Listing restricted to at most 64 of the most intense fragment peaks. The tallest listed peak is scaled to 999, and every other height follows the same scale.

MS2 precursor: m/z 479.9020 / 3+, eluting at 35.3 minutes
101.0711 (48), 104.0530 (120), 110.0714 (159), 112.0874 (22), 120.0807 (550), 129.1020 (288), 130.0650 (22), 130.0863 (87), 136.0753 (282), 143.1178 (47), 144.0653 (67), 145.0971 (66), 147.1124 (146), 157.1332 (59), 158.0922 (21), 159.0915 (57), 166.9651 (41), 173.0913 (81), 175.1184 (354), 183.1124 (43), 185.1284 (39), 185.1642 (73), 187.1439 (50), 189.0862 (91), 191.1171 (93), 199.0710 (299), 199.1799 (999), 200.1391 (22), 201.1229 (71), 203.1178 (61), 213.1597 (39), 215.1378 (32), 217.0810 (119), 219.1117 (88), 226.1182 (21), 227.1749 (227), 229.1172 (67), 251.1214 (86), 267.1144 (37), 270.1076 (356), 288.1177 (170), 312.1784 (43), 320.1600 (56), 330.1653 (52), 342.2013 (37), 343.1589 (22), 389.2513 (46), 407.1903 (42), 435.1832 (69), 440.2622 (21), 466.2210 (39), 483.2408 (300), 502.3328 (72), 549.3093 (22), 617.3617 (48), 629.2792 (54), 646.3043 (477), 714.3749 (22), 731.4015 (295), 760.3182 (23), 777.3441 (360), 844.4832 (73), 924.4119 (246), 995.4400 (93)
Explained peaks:
* 175.1184 = y1
* 312.1784 = y2
* 483.2408 = y4
* 646.3043 = y5
* 777.3441 = y6
* 924.4119 = y7
* 995.4400 = y8
* 227.1749 = b2
* 342.2013 = b3
* 158.0922 = y1-NH3
* 629.2792 = y5-NH3
* 760.3182 = y6-NH3
* 199.1799 = a2
* 145.0971 = int(TA-CO)
* 173.0913 = int(TA)
* 189.0862 = int(DT-CO)
* 191.1171 = int(AF-CO)
* 199.0710 = int(DT-H2O)
* 201.1229 = int(LD-CO)
* 217.0810 = int(DT)
* 219.1117 = int(AF)
* 229.1172 = int(LD)
* 270.1076 = int(DTA-H2O)
* 288.1177 = int(DTA)
* 320.1600 = int(TAF)
* 330.1653 = int(LDT)
* 435.1832 = int(DTAF)
* 104.0530 = M immonium
* 110.0714 = H immonium
* 112.0874 = R-NH3 immonium
* 120.0807 = F immonium
* 136.0753 = Y immonium
Peptide: LLDTAFMYGNHR, probability 0.99
PTMs: none; Formula: C64H96N18O18S; Precursor mass error: -2.0 ppm; Intensity explained: 75%; Backbone bonds with an ion: 9 of 11; Observed mass: 1436.684 Da

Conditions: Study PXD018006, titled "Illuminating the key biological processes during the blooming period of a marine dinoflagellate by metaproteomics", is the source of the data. The origin of the sample is Prorocentrum donghaiense. Protease used: trypsin. The mass spectrometer used was Q Exactive HF, with HCD as the fragmentation method.